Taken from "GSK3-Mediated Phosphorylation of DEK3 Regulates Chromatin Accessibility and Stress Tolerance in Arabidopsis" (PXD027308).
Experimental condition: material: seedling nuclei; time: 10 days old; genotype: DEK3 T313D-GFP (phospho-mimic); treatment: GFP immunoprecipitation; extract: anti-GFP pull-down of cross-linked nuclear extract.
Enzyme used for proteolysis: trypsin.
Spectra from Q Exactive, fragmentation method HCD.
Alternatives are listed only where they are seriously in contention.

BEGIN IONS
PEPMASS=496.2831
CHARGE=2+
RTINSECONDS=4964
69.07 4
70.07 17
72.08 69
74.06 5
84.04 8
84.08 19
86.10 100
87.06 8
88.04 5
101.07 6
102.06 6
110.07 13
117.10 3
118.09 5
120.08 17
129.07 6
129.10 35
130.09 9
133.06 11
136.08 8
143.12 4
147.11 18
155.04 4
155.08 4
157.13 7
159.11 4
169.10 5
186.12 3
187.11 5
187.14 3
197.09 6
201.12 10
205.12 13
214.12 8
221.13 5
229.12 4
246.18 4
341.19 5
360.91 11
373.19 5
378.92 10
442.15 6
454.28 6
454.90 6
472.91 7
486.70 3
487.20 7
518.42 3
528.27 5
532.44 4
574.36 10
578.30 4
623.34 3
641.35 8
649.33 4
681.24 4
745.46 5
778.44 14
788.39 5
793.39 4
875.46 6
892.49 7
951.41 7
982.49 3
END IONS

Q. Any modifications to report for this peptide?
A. No, none.

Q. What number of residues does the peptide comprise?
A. The peptide has 9 residues.

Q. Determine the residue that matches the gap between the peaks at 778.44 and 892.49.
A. With a residue mass of 114.04, asparagine (N) matches the gap of 114.05.

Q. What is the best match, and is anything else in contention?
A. VNGFTNLVK
Estimated confidence: 98%

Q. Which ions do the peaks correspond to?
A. y1 = 147.11; y2 = 246.18; y5 = 574.36; y7 = 778.44; y8 = 892.49; b2 = 214.12; y1-H2O = 129.10; y1-NH3 = 130.09; y8-NH3 = 875.46; b2-NH3 = 197.09; a2 = 186.12; Imm-V = 72.08; Imm-T = 74.06; Imm-K-NH3 = 84.08; Imm-L/I = 86.10; Imm-N = 87.06; Imm-F = 120.08

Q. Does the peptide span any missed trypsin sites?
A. None were missed.

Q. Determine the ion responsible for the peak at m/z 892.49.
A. m/z 892.49 = y8; the last 8 residues (NGFTNLVK), charge 1+.

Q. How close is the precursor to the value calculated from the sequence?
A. Theoretical m/z = 496.2822, thus error = +1.8 ppm.

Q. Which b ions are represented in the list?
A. b2.